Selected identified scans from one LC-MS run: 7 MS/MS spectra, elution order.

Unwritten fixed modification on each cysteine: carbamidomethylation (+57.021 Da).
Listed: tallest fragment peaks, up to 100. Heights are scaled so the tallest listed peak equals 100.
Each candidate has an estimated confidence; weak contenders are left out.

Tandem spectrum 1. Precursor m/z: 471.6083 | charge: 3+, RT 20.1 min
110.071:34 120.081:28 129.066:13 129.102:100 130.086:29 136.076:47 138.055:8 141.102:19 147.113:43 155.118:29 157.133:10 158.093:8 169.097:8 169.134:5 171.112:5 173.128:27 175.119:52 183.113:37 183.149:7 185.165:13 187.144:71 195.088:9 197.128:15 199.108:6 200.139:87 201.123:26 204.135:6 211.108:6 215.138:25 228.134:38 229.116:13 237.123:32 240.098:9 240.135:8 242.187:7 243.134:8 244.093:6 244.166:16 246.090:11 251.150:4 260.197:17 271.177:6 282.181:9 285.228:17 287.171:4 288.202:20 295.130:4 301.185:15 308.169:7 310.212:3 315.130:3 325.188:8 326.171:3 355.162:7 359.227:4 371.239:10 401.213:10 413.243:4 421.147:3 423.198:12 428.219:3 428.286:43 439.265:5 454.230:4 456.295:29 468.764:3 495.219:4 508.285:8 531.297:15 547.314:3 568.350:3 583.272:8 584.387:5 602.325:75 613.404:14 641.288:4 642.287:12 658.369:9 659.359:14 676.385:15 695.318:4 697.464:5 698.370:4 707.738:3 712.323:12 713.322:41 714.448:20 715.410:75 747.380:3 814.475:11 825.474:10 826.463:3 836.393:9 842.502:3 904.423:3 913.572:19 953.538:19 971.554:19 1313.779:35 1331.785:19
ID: NITIEQTGKPALK
Confidence: firm
Cleavages seen: 8 of 12
Measured neutral mass: 1411.803 Da
Ions assigned: y1 +K = 147.113; y2 +L = 260.197; y4 +PA = 428.286; y6 +GK = 613.404; y7 +T = 714.448; y8 +Q = 842.502; y9 +E = 971.554; b2 +NI = 228.134; y1-H2O = 129.102; y1-NH3 = 130.086; y2-H2O = 242.187; y8-NH3 = 825.474; y8-NH3²⁺ = 413.243; y9-H2O = 953.538; b2-NH3 = 211.108; a2 = 200.139; a3 = 301.185; int. PAL = 282.181; int. TGK = 287.171

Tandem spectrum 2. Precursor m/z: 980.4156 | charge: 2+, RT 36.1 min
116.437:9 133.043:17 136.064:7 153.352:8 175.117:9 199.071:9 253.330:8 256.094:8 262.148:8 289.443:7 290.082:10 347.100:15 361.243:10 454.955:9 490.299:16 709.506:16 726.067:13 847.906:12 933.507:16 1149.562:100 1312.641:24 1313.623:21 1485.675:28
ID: ADCEGDYSEENSILTTR
Confidence: good
Cleavages seen: 6 of 16
Measured neutral mass: 1958.817 Da
Ions assigned: y1 +R = 175.117; y4 +LTT = 490.299; y8 = 933.507; y10 +SE = 1149.562; y11 +Y = 1312.641; b3 +ADC = 347.100; int. CE = 290.082; imm. C(cam) = 133.043

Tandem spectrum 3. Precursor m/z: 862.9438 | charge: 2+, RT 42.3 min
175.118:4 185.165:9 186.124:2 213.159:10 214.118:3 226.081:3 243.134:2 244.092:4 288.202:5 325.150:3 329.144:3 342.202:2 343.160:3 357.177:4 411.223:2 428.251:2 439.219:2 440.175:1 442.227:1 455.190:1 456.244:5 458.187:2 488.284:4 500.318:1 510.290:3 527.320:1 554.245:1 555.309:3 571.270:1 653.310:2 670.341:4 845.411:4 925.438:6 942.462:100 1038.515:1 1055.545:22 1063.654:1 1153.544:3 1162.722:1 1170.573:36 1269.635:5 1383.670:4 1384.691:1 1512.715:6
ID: VLENVDIPNNEAELR
Confidence: firm
Cleavages seen: 10 of 14
Measured neutral mass: 1723.873 Da
Ions assigned: y1 +R = 175.118; y2 +L = 288.202; y4 +AE = 488.284; y7 +NNE = 845.411; y8 +P = 942.462; y9 +I = 1055.545; y10 +D = 1170.573; y11 +V = 1269.635; y12 +N = 1383.670; y13 +E = 1512.715; b2 +VL = 213.159; b3 +E = 342.202; b4 +N = 456.244; b5 +V = 555.309; b6 +D = 670.341; y8-NH3 = 925.438; y9-NH3 = 1038.515; y10-NH3 = 1153.544; b4-NH3 = 439.219; b6-NH3 = 653.310; a2 = 185.165; a4 = 428.251; a5 = 527.320; int. NV-CO = 186.124; int. NV = 214.118; int. EN-H2O = 226.081; int. LE = 243.134; int. EN = 244.092; int. ENV-H2O = 325.150; int. NVD = 329.144; int. ENV = 343.160; int. LEN = 357.177; int. NVDI = 442.227; int. PNNE = 455.190; int. ENVD = 458.187

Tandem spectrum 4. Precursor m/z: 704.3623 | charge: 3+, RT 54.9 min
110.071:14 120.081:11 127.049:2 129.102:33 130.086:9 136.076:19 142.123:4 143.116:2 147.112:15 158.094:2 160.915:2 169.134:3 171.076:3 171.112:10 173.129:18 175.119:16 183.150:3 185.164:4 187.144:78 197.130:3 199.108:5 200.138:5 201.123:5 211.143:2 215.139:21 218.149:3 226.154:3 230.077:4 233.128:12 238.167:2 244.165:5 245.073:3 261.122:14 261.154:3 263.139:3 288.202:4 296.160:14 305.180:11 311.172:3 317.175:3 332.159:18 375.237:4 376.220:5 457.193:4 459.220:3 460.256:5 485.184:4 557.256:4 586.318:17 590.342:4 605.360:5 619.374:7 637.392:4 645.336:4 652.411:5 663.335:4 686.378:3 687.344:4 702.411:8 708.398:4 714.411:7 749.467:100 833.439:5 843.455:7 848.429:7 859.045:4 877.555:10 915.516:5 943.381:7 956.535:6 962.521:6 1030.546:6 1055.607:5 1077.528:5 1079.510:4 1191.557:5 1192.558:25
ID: TPEEEVEEIVIEKPVNEK
Confidence: good
Cleavages seen: 9 of 17
Measured neutral mass: 2110.065 Da
Ions assigned: y1 +K = 147.112; y5 = 586.318; y6 +K = 714.411; y7 +E = 843.455; y8 +I = 956.535; y9 +V = 1055.607; b2 +TP = 199.108; b4 +EE = 457.193; b8 = 943.381; y1-H2O = 129.102; y1-NH3 = 130.086; a2 = 171.112

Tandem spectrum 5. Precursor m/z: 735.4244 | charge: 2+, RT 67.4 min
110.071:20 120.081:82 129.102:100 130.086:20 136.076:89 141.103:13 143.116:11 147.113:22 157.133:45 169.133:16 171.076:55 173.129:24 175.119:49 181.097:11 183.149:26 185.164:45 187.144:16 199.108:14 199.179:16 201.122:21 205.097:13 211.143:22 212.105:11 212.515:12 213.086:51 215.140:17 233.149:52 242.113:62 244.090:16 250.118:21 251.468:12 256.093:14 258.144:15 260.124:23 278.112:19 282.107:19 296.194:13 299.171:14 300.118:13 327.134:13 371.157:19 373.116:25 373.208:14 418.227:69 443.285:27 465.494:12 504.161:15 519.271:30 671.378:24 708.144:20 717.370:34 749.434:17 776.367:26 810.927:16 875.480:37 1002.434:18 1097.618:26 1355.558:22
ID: TSAIANLKPMPITI
Confidence: good
Cleavages seen: 5 of 13
Measured neutral mass: 1468.834 Da
Ions assigned: y2 +TI = 233.149; y4 +PI = 443.285; b3 +TSA = 260.124; b4 +I = 373.208; b7 +ANL = 671.378; y2-H2O = 215.140; b2-H2O = 171.076; b3-H2O = 242.113

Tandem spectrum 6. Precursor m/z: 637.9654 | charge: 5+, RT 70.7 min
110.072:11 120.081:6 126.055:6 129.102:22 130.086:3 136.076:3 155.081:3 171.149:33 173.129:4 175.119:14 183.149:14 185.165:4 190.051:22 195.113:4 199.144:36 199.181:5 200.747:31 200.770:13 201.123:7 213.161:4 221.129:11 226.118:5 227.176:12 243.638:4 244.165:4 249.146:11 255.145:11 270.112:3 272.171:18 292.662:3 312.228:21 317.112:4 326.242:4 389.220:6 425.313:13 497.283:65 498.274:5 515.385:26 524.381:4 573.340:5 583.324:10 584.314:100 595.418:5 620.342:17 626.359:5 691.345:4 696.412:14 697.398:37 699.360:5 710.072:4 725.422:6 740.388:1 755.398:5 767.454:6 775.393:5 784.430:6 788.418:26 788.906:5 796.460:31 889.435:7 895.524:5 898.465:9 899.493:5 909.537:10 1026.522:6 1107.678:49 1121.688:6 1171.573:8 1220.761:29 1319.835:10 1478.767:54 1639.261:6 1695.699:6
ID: VVLLVAKPETGIVPPPPPPIASDNSLSPQPR
Confidence: firm
Cleavages seen: 18 of 30
Measured neutral mass: 3184.791 Da
Ions assigned: y1 +R = 175.119; y2 +P = 272.171; y4 +PQ = 497.283; y4²⁺ = 249.146; y5 +S = 584.314; y5²⁺ = 292.662; y6 +L = 697.398; y7 +S = 784.430; y8 +N = 898.465; y11 +ASD = 1171.573; y14 +PPI = 1478.767; y15²⁺ +P = 788.418; b2 +VV = 199.144; b3 +L = 312.228; b4 +L = 425.313; b5 +V = 524.381; b6 +A = 595.418; b11 = 1107.678; b12 +I = 1220.761; b13 +V = 1319.835; y2-NH3 = 255.145; a2 = 171.149; int. SL-CO = 173.129; int. VL-CO = 185.165; int. PP = 195.113; int. LL-CO = 199.181; int. SL = 201.123; int. VL = 213.161; int. PQ = 226.118; int. LL = 227.176; int. VLL = 326.242; int. PPPP = 389.220; int. PPPPIA = 573.340; int. PPPPPP = 583.324

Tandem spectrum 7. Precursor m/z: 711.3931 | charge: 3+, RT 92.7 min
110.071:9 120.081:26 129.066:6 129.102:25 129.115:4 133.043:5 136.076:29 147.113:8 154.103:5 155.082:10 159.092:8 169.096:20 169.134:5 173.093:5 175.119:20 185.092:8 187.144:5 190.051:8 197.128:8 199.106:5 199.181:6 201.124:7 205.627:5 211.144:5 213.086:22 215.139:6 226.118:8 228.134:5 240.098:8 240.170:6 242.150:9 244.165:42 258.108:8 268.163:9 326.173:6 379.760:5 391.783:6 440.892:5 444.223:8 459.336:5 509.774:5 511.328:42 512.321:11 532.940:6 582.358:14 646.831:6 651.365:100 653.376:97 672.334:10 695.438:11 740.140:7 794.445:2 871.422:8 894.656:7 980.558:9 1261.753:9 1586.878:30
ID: EQIGPFAQPDIIQLAPGLPK
Confidence: good
Cleavages seen: 8 of 19
Measured neutral mass: 2131.157 Da
Ions assigned: y1 +K = 147.113; y2 +P = 244.165; y5 +PGL = 511.328; y6 +A = 582.358; y7 +L = 695.438; y12 = 1261.753; b2 +EQ = 258.108; b6 = 672.334; b8 +AQ = 871.422; y1-H2O = 129.102; b2-H2O = 240.098; int. APG = 226.118; int. IGP = 268.163; int. PDI = 326.173; int. PFAQ = 444.223; imm. F = 120.081

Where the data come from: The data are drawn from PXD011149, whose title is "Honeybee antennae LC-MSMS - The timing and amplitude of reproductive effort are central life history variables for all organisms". The sample was sourced from Apis mellifera. The study asks why honey bees selected for royal jelly production raise far more queens, focusing on sensory differences in nurse bees. Antennal proteomes of nurse bees from unselected Italian bees and royal jelly bees (3 colonies each) were compared by label-free quantification. The sample was digested using trypsin. Instrument: Q Exactive.